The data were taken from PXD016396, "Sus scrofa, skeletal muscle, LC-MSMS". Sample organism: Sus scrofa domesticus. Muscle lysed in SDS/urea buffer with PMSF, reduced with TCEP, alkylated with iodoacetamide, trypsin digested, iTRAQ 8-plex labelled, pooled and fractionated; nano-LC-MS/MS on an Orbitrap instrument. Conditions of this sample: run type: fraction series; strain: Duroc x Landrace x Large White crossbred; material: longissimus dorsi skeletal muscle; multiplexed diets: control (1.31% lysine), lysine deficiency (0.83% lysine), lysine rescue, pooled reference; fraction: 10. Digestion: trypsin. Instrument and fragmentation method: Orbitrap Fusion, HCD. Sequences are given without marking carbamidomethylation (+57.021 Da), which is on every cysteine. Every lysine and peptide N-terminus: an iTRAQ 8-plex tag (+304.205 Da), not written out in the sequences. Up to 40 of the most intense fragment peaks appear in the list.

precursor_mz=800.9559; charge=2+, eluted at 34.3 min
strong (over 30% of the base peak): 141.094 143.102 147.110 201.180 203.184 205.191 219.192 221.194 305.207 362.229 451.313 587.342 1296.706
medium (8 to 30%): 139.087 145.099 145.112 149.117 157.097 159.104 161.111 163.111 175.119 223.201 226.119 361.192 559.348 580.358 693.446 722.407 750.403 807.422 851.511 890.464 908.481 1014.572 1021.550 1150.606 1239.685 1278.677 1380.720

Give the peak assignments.
362.229 -> b1 | 451.313 -> y1 | 559.348 -> a3 | 580.358 -> y2 | 587.342 -> b3 | 693.446 -> y3 | 722.407 -> a4 | 750.403 -> b4 | 807.422 -> b5 | 851.511 -> y5 | 890.464 -> b6-H2O | 908.481 -> b6 | 1014.572 -> y6 | 1021.550 -> b7 | 1150.606 -> b8 | 1239.685 -> y8

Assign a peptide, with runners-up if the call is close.
GPQYGTLEK, 0.99